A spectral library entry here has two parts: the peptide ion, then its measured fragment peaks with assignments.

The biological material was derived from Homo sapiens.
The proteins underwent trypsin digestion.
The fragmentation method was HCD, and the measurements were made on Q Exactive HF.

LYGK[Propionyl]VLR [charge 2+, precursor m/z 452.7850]
69.822;3
70.066;8
72.082;7 "Imm-V"
84.082;20
86.097;99 "Imm-L/I"
102.056;3
120.082;7
129.103;3
136.076;70 "Imm-Y"
140.108;40
157.134;6
175.120;18 "y1"
185.129;3
219.150;4
242.151;6 "int(GK[Propionyl])"
249.161;57 "a2"
260.146;3
272.174;4
277.156;7 "b2"
288.139;3
288.204;6 "y2"
313.704;3
341.219;4 "int(GK[Propionyl]V)"
369.226;3
387.272;11 "y3"
396.244;6 "y6++"
405.213;4 "int(YGK[Propionyl])"
418.269;4
435.272;4
442.276;4
459.306;13
489.305;5
571.395;7 "y4"
574.341;3
602.388;3
619.395;3
628.417;100 "y5"
658.372;4
755.443;3
791.481;27 "y6"
Conf.: 90%

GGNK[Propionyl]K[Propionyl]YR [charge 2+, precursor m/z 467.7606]
70.066;8
84.082;69
86.097;10
87.056;49 "a2"
88.040;17
115.051;28 "b2"
126.092;56
129.103;10
140.108;100
157.134;5
172.072;6 "int(GN)"
175.120;69 "y1"
229.094;9 "b3"
246.120;6
299.172;11 "b5++"
303.232;6
338.183;95 "y2"
348.165;7
353.718;19 "y4++"
356.193;11 "int(GNK[Propionyl])"
393.714;10
410.738;10 "y5++"
413.215;20 "b4"
430.738;10 "y6-NH3++"
431.236;14
439.749;6
458.756;5 "p-H2O++"
459.249;13 "p-NH3++"
473.283;6
522.305;93 "y3"
530.306;26
531.310;26
532.299;25
533.293;6
580.313;7 "b5-NH3"
706.427;42 "y4"
715.429;7
716.416;23
803.445;8 "y5-NH3"
820.469;11 "y5"
Conf.: 90%